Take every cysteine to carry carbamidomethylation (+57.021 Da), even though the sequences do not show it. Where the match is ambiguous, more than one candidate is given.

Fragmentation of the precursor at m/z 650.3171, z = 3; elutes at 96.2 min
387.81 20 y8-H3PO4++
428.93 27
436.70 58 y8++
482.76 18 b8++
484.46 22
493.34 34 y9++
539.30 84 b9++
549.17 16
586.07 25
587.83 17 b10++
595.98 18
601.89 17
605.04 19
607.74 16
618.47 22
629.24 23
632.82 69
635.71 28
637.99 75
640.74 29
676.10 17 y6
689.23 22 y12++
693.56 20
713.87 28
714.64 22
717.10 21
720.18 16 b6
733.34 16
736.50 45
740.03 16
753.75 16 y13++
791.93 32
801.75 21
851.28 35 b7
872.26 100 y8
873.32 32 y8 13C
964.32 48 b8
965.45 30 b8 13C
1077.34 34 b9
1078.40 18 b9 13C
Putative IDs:
  LAMQEFMILPVGAS(+79.97)SFK [tentative, 55%]
  LAMQEFMILPVGASS(+79.97)FK [tentative, 40%]
Observed mass: 1947.929 Da

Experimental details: Peptides were produced with trypsin as the protease. Ion dissociation was performed by CID. Fragment tolerance: 0.5 m/z.